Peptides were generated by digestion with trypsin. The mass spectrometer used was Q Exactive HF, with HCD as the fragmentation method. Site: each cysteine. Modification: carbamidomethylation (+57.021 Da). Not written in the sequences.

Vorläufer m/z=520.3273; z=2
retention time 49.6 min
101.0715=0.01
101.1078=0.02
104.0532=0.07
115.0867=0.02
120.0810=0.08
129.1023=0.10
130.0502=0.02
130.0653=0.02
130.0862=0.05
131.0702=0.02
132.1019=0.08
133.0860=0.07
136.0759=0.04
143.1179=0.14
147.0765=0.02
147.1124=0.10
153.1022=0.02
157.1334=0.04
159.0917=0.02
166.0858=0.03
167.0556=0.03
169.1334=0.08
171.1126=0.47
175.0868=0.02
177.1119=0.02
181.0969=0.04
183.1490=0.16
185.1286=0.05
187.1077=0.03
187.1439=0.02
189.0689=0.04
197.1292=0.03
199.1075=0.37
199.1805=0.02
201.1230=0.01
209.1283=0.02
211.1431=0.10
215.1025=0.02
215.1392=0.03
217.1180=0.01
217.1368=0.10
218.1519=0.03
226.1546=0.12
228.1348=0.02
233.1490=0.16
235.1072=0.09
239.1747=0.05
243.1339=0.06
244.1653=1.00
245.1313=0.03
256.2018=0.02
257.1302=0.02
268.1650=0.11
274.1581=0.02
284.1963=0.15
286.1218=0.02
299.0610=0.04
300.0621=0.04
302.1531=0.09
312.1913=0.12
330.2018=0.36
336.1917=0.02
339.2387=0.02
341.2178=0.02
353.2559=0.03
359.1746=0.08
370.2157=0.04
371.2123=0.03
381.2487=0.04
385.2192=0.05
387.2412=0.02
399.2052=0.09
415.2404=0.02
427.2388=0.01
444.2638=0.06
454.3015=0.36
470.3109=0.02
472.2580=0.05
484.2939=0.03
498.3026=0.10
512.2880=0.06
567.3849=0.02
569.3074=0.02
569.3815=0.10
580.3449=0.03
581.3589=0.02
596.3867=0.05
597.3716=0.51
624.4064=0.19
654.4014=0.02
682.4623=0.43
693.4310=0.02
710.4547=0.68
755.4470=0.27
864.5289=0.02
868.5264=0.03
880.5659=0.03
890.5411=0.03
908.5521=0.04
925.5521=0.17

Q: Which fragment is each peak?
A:
y1	132.1019
y2	233.1490
y3	330.2018
b3	385.2192
b4	498.3026
b5	597.3716
b6	710.4547
b8	908.5521
y2-H2O	215.1392
y3-H2O	312.1913
b5-NH3	580.3449
b6-NH3	693.4310
b8-H2O	890.5411
a4	470.3109
a6	682.4623
a8	880.5659

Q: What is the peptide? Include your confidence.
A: RVEIVIPTI (probable)
Likely co-fragmented peptide: IGIMGIPIPK [z=2] - y1 147.1124, b2 171.1126, y2 244.1653, b3 284.1963, y4 454.3015, b5 472.2580, y5 567.3849, y6 624.4064, y7 755.4470, y8 868.5264, y9 925.5521